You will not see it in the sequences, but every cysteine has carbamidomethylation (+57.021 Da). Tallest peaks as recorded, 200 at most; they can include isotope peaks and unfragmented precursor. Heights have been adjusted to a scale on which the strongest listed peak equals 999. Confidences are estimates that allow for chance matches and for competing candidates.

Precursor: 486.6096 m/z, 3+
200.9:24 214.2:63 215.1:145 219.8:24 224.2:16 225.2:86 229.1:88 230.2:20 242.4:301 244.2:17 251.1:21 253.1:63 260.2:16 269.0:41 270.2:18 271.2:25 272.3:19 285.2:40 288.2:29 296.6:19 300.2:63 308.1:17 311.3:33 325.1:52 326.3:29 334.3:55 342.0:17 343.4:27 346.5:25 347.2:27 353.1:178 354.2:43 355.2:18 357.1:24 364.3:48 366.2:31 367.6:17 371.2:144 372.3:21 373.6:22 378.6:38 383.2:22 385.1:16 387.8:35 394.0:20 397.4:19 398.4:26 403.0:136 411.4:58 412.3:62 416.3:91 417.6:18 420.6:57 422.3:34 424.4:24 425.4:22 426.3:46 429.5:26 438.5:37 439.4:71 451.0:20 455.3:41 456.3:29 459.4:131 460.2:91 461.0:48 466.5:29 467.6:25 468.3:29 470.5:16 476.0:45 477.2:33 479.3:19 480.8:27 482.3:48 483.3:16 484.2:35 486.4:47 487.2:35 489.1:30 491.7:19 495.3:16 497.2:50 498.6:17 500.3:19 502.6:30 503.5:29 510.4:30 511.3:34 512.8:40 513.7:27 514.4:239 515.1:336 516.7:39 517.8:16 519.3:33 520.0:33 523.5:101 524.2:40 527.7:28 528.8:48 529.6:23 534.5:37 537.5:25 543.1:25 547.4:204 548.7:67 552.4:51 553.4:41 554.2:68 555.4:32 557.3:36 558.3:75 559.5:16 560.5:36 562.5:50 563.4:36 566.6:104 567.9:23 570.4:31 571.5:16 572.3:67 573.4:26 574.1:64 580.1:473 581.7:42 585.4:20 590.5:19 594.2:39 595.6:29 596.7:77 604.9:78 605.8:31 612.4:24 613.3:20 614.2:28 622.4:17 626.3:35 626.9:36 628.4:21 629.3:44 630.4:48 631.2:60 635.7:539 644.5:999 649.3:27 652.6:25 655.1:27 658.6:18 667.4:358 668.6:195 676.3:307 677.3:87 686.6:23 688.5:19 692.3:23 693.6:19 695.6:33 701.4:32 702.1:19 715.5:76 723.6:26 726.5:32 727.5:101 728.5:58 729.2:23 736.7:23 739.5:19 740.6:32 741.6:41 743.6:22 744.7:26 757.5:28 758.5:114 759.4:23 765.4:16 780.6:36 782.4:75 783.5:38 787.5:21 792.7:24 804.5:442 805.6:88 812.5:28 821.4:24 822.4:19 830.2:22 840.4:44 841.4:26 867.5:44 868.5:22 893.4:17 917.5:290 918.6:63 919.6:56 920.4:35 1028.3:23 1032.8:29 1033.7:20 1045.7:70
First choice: GLELQIKEMQIR (confidence 99%)
Modifications: none | Molecular formula: C63H112N18O19S | Calculated monoisotopic mass: 1456.8072 Da | Matched intensity: 31% | Bond coverage: 8 of 11 | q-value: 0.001 | Protein match: Myosin-3 (myo-3, P12844) | Observed mass: 1456.807 Da
Matched peaks:
* 644.5 = y10++
* 580.1 = y9++
* 804.5 = y6
* 676.3 = y5
* 917.5 = y7
* 514.4 = y8-H2O++
* 547.4 = y4
* 403.0 = y6++
* 459.4 = y7++
* 523.5 = y8++
* 416.3 = y3
* 805.6 = y6 isotope
* 677.3 = y5 isotope
* 1045.7 = y8
* 918.6 = y7 isotope
* 300.2 = b3

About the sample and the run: The sample is from Caenorhabditis elegans. Recorded for this sample: strain: N2; genotype: wild type; material: whole worms; time: young adult; extract: amyloid enrichment (water-recovered, NaCl-precipitated insoluble fraction). Protein digestion was performed with trypsin. Data were collected with HCD fragmentation on Orbitrap Fusion Lumos. The fragment scans are low resolution (about ±0.5 m/z).